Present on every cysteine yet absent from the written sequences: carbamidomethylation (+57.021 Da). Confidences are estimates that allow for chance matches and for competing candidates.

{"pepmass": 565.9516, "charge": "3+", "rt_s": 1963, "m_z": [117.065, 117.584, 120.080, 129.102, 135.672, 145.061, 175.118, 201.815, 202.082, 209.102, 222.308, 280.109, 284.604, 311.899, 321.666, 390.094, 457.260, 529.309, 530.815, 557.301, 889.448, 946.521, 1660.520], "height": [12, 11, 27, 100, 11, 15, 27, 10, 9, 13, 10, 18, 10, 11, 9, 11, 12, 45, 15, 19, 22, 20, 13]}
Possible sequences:
1) SGGQCFISTTKPGVTR, probability 90%
Elemental formula: C71H118N22O24S
Precursor mass error: -4.7 ppm
Bonds covered: 5 of 15
From protein: Uncharacterized protein (NITMOv2_3488, A0A0K2GFZ4)
Position in protein: 267-282
Protein's organism: Nitrospira moscoviensis
Precursor neutral mass: 1694.833 Da
Peak labels: 117.065 is a2 | 120.080 is imm(F) | 145.061 is b2 | 175.118 is y1 | 202.082 is b3 | 529.309 is y5 | 946.521 is y9

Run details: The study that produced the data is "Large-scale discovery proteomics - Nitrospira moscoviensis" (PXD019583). Sample source (organism): Nitrospira moscoviensis. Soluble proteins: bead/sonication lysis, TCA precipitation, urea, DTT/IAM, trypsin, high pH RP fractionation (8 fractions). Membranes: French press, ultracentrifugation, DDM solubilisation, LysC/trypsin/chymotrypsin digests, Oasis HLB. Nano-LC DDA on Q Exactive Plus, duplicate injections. The peptides result from digestion with trypsin.